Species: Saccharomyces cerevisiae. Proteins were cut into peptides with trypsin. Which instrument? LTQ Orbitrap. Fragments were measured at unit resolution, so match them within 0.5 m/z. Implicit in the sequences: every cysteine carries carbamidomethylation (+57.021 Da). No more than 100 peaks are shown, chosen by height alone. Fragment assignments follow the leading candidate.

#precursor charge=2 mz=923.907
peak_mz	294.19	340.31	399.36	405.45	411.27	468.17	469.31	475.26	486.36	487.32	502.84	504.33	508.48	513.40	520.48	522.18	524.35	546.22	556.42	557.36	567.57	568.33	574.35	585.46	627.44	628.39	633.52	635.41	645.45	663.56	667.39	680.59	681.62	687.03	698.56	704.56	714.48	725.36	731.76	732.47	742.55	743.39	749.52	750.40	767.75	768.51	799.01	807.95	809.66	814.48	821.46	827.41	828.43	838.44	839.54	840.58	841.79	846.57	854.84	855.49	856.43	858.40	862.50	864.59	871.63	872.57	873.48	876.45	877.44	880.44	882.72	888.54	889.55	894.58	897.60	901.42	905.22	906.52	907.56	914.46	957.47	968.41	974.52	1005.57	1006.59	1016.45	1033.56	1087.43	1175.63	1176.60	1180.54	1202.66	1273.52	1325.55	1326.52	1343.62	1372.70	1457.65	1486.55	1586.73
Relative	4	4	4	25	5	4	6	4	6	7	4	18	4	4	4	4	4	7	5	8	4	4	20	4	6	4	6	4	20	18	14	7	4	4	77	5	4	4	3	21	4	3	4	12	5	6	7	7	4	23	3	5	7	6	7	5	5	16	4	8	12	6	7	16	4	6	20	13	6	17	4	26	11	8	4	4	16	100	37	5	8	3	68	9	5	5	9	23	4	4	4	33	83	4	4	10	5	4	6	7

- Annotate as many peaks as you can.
  504.33 = y4, 667.39 = y5 +Y, 814.48 = y6 +F, 974.52 = y7 +C, 1087.43 = y8 +I, 1202.66 = y9 +D, 1273.52 = y10 +A, 1372.70 = y11 +V, 807.95 = y13^2 +QN, 475.26 = b4, 574.35 = b5 +V, 645.45 = b6 +A, 873.48 = b8 +DI, 1033.56 = b9 +C, 1180.54 = b10 +F, 1343.62 = b11 +Y, 1457.65 = b12 +N, 1586.73 = b13 +E, 486.36 = y4-H2O, 487.32 = y4-NH3, 957.47 = y7-NH3, 556.42 = b5-H2O, 557.36 = b5-NH3, 627.44 = b6-H2O, 855.49 = b8-H2O, 856.43 = b8-NH3, 1016.45 = b9-NH3, 1325.55 = b11-H2O, 732.47 = a7, 1005.57 = a9

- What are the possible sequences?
  MTQNVADICFYNENK [secure]